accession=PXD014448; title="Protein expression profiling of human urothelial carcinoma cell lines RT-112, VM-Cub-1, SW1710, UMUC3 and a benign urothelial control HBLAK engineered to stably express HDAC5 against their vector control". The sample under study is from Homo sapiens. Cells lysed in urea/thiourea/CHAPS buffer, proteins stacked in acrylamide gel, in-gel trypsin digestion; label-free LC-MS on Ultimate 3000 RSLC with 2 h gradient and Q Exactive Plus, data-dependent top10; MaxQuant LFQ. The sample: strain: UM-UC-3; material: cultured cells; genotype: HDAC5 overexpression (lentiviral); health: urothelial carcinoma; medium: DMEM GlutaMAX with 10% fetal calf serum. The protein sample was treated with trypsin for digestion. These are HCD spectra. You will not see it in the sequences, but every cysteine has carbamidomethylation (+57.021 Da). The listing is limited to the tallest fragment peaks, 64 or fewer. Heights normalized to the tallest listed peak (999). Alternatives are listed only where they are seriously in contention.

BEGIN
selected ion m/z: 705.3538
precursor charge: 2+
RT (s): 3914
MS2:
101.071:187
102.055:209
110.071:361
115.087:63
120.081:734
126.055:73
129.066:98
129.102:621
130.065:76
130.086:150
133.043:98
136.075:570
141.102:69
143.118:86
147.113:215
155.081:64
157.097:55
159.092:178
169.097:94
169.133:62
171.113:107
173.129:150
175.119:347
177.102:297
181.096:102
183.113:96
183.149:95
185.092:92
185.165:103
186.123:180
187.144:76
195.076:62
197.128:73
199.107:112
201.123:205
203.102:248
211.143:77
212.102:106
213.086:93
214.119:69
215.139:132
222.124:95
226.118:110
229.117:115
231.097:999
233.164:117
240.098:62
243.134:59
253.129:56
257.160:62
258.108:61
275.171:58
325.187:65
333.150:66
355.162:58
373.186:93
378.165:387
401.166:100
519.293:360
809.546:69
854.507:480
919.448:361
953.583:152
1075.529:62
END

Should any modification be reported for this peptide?
None to report.

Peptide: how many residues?
Peptide length = 12 residues.

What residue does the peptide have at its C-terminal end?
K, lysine.

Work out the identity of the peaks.
imm. Q (101.071); imm. E (102.055); imm. F (120.081); y_1-H2O (129.102); y_1-NH3 (130.086); y_1 (147.113); a_2 (203.102); b_2-H2O (213.086); b_2 (231.097); y_2-H2O (257.160); y_2 (275.171); int PFQ (373.186); b_3 (378.165); int PSTD (401.166); y_4 (519.293); y_8 (919.448)

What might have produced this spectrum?
TEFIPSTDPFQK
ID confidence: near certain

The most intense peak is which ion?
The annotation at m/z 231.097 is b_2, which stands for the first 2 residues (TE), charge 1+.

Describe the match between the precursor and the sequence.
Referenced to the computed m/z of 705.3510, the error is +4.0 ppm.

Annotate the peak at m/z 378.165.
The ion at m/z 378.165 is b_3, corresponding to the first 3 residues (TEF), charge 1+.

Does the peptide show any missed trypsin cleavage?
Missed cleavages: none.